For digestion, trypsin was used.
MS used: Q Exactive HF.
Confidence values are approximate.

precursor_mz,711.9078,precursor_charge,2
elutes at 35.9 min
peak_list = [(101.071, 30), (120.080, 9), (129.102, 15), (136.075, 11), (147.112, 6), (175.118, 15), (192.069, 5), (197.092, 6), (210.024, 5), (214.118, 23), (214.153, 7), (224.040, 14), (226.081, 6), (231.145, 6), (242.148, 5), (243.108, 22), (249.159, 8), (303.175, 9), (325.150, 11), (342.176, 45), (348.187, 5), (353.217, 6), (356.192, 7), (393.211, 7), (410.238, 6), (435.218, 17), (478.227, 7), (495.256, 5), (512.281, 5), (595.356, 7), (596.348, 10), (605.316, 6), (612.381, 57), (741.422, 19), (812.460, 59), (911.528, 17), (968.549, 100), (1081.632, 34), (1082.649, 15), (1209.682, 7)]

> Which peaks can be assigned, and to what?
175.118 → y1 +R
303.175 → y2 +Q
612.381 → y5 +PLV
741.422 → y6 +E
812.460 → y7 +A
911.528 → y8 +V
968.549 → y9 +G
1081.632 → y10 +L
1209.682 → y11 +Q
214.118 → b2 +VN
342.176 → b3 +Q
512.281 → b5 +LG
595.356 → y5-NH3
596.348 → y11-H2O^2
197.092 → b2-NH3
325.150 → b3-NH3
495.256 → b5-NH3
214.153 → int QL-CO
242.148 → int QL
243.108 → int NQ
356.192 → int NQL
101.071 → imm Q

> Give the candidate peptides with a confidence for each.
#1 VNQLGVAEPLVQR (99%)

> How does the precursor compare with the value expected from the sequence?
Error in ppm: +1.4 (calculated m/z 711.9068).